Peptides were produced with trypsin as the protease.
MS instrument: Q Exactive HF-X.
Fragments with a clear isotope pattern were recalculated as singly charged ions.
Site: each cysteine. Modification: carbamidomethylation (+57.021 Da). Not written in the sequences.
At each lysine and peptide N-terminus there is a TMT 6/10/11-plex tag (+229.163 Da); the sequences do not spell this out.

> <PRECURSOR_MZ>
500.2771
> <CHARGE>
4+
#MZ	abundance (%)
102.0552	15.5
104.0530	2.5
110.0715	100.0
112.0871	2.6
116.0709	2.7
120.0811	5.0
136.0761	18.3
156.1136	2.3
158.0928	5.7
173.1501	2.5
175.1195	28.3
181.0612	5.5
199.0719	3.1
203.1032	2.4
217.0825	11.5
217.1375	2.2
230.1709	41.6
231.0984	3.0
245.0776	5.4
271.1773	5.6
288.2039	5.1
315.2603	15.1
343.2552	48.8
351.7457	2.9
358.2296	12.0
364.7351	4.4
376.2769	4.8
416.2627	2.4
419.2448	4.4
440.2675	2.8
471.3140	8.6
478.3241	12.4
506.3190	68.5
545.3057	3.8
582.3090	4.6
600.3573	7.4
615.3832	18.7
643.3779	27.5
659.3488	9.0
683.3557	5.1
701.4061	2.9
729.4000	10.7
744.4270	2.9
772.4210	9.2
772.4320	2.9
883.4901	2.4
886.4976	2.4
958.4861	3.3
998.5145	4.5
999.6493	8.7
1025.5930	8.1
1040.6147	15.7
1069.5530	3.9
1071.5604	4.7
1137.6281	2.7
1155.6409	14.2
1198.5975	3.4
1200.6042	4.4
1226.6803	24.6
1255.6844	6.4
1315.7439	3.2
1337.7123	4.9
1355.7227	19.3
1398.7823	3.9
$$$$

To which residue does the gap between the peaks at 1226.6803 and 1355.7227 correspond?
Observed difference: 129.0424. Matching residue: glutamate (E). Residue mass: 129.0426.

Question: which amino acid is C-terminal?
Arginine, R.

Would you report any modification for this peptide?
The answer is no.

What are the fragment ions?
| m/z | ion |
|---|---|
| 175.1195 | y1 +R |
| 288.2039 | y2 +L |
| 419.2448 | y3 +M |
| 582.3090 | y4 +Y |
| 683.3557 | y5 +T |
| 1040.6147 | y6 +K |
| 1155.6409 | y7 +D |
| 1226.6803 | y8 +A |
| 1355.7227 | y9 +E |
| 343.2552 | b1 +L |
| 506.3190 | b2 +Y |
| 643.3779 | b3 +H |
| 772.4210 | b4 +E |
| 958.4861 | b6 +AD |
| 1315.7439 | b7 +K |
| 158.0928 | y1-NH3 |
| 271.1773 | y2-NH3 |
| 1137.6281 | y7-H2O |
| 1337.7123 | y9-H2O |
| 1398.7823 | b8-H2O |
| 315.2603 | a1 |
| 478.3241 | a2 |
| 615.3832 | a3 |
| 744.4270 | a4 |
| 102.0552 | imm E |
| 104.0530 | imm M |
| 110.0715 | imm H |
| 112.0871 | imm R-NH3 |
| 136.0761 | imm Y |
| 230.1709 | whole tag |

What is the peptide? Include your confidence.
LYHEADKTYMLR, almost certain

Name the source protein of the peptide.
TIP41-like protein (TIPRL, O75663), residues 201 to 212.

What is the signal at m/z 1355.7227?
The ion y9 accounts for m/z 1355.7227: the last 9 residues (EADKTYMLR), charge 1+.